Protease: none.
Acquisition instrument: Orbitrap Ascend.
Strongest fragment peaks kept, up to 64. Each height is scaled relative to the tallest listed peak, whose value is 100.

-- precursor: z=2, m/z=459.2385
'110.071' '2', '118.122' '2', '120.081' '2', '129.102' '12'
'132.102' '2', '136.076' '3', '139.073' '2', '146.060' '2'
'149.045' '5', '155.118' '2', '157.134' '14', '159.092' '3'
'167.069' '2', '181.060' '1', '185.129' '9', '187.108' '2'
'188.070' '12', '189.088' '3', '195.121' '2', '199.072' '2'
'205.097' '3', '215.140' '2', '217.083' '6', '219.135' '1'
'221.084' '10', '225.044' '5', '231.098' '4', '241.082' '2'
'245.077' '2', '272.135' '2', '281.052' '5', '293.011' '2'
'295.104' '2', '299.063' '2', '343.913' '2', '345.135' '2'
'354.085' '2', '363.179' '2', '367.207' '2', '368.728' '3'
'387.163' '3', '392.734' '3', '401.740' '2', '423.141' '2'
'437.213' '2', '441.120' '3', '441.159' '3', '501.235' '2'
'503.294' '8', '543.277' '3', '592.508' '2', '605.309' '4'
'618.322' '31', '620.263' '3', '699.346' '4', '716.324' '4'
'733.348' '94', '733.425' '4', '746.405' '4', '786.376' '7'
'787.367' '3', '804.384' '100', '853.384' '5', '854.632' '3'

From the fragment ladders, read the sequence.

The 2+ precursor at m/z 459.2385 corresponds to a neutral mass of 916.462 Da.

y ions: C-terminus first, starting mass water plus a proton (19.018):
y1 132.102: +113.084 = L/I
y2 219.135: +87.033 = S
y4 503.294: +284.159 = possibly Q + R
y5 618.322: +115.028 = D
y6 733.348: +115.026 = D
y7 804.384: +71.036 = A
Step from the final y ion to the whole peptide (MH+): 113.09 = L/I

Take a proton (1.007) as the start and read the b series from the N-terminus:
b2 185.129: +184.122 = possibly A + L/I
b 699.346: +514.217 = an unassigned stretch
b 786.376: +87.030 = S
Last b ion to MH+ minus water: 113.08 = L/I

The steps fix LADD[gap 284.159]SL, where a mass stands for residues that they leave open. L = Leu or Ile.

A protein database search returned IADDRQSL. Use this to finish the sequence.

The gap of 284.159 is RQ, calculated 284.160.
Calculated mass 916.461 Da; observed 916.462 Da.

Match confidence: 0.99
Interpreted peaks: 132.102 is y1 | 157.134 is a2 | 185.129 is b2 | 219.135 is y2 | 272.135 is int(DR) | 387.163 is int(DDR) | 503.294 is y4 | 618.322 is y5 | 699.346 is b6 | 716.324 is y6-NH3 | 733.348 is y6 | 786.376 is b7 | 804.384 is y7